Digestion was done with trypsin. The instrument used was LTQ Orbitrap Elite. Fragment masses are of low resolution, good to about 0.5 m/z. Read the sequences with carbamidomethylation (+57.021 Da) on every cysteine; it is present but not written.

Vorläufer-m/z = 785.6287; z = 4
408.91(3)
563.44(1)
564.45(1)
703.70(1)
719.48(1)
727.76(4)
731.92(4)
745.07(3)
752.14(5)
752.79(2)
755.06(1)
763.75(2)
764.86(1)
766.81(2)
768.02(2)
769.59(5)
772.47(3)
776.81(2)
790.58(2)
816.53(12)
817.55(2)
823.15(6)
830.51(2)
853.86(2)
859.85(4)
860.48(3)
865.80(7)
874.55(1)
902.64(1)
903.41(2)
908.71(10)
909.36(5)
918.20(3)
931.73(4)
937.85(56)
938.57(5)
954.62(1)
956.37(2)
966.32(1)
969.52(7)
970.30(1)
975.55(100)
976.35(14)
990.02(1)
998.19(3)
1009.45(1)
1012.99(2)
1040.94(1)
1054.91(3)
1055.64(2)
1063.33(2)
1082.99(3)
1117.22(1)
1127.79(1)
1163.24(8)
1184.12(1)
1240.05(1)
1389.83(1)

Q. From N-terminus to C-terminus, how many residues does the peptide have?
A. A total of 28 residues.

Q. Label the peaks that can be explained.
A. 816.53 y(8), 408.91 y(8)^2+, 1063.33 y(19)^2+, 752.14 y(20)^3+ +E, 908.71 y(24)^3+, 937.85 y(25)^3+ +S, 975.55 b(17)^2+, 817.55 y(8) M+1

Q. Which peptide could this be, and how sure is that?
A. SELSEQVLETLHDAMHETLCPGVTDISK
Confidence: 99%

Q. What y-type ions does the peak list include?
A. y8, y19, y20, y24 and y25.